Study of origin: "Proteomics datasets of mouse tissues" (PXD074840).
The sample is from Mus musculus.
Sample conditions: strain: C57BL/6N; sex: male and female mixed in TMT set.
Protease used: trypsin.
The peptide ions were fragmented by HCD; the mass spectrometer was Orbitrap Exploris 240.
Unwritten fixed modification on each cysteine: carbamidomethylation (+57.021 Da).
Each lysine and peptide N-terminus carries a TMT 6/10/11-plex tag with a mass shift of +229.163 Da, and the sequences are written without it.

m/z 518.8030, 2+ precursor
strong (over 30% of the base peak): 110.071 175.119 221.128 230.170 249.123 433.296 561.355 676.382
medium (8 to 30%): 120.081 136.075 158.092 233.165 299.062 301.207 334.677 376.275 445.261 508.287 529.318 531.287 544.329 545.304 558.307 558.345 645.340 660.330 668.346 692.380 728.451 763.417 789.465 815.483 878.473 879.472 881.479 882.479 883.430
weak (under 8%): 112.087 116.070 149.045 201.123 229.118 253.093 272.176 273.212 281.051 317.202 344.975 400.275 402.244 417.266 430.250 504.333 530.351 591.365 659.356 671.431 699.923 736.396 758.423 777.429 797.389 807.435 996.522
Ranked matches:
1. AVEYAVR	almost certain
Chemical formula: C44[13C]4H78N11[15N]O13
Monoisotopic mass: 1035.5916 Da
Bond coverage: 6 of 6
Observed mass: 1035.591 Da
Residues whose order the peaks leave open: none
Marked peaks:
ion	m/z
y1	175.119
y4	508.287
y6	736.396
b1	301.207
b2	400.275
b3	529.318
b4	692.380
b5	763.417
y1-NH3	158.092
a1	273.212
R-NH3 immonium	112.087
Y immonium	136.075
tag ion	230.170